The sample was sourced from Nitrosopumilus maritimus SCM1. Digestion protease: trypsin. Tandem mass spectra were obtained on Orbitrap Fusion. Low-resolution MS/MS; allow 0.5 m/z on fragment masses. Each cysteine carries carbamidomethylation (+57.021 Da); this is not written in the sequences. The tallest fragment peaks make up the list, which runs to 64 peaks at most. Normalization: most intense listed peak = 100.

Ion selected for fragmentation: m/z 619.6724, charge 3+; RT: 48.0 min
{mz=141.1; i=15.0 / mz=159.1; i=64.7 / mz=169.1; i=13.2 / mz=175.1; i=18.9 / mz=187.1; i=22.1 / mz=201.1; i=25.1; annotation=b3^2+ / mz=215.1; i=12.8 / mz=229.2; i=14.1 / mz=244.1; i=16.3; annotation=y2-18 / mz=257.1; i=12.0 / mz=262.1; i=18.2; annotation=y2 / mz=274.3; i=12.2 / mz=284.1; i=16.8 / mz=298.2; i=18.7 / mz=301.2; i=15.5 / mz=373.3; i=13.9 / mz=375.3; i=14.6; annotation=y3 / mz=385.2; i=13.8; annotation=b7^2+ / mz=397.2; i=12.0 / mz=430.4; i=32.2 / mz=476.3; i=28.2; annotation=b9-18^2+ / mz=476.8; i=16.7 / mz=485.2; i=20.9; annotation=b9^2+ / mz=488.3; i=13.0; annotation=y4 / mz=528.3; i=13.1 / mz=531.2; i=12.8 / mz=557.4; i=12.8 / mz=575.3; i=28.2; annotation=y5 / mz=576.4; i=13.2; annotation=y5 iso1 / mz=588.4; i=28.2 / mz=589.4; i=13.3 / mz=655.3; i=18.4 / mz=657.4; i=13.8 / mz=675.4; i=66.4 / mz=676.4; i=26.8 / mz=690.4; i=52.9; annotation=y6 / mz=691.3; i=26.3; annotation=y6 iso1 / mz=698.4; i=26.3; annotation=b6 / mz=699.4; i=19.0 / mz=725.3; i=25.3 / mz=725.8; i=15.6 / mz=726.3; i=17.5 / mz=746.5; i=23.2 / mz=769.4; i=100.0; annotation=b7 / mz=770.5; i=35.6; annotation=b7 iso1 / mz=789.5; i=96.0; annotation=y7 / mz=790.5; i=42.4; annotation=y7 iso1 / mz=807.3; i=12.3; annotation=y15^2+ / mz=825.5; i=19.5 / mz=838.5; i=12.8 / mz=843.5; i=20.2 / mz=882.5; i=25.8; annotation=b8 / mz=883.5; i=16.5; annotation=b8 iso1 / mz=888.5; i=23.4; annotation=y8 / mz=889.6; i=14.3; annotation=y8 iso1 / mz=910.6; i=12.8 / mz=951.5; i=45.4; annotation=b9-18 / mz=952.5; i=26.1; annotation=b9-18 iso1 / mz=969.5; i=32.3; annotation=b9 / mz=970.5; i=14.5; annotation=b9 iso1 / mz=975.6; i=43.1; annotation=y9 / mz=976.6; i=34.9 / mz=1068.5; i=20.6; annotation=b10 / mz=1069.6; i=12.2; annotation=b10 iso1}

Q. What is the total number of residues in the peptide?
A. Its length is 17 residues.

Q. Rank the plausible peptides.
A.
* EDRPSIALSVVDSLIDK: 0.99